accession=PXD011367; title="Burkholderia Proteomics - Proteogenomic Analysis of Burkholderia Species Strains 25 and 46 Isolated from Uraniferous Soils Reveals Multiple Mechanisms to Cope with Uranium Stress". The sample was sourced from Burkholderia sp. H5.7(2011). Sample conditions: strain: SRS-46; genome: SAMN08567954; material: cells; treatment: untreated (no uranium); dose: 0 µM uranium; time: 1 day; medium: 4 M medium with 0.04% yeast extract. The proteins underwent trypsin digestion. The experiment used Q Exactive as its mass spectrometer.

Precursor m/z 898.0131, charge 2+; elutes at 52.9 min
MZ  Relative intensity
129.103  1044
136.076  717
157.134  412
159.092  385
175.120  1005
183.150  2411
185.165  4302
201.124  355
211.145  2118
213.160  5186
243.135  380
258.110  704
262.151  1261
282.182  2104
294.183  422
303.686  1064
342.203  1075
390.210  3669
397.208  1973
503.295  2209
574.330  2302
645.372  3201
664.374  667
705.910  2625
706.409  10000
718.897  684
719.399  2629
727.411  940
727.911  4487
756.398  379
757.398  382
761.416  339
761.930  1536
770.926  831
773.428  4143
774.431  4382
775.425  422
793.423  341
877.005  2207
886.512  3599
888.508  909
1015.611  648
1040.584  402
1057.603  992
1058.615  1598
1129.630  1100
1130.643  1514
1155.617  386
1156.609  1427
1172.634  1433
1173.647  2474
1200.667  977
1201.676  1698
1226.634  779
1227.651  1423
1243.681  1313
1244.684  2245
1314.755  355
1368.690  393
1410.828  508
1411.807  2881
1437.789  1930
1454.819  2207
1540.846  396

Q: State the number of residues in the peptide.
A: Residue count: 17.

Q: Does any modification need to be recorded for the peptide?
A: Yes, it is modified: carbamylation on K8.

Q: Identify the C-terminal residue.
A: Arginine, R.

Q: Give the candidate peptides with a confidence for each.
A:
- VLEPLADK(carb)LQAALGASR [very likely, 90%]

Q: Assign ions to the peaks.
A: 175.120 -> y1 | 262.151 -> y2 | 390.210 -> y4 | 503.295 -> y5 | 574.330 -> y6 | 645.372 -> y7 | 773.428 -> y8 | 886.512 -> y9 | 1057.603 -> y10 | 1172.634 -> y11 | 1243.681 -> y12 | 727.411 -> y14^2+ | 213.160 -> b2 | 342.203 -> b3 | 756.398 -> y8-17 | 1040.584 -> y10-17 | 1155.617 -> y11-17 | 718.897 -> y14-17^2+ | 185.165 -> a2 | 282.182 -> int(PLA) | 397.208 -> int(PLAD)

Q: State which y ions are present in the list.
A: y1, y2, y4, y5, y6, y7, y8, y9, y10, y11, y12 and y14.

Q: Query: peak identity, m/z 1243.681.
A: Peak m/z 1243.681 -> y12: the last 12 residues (ADKLQAALGASR), charge 1+.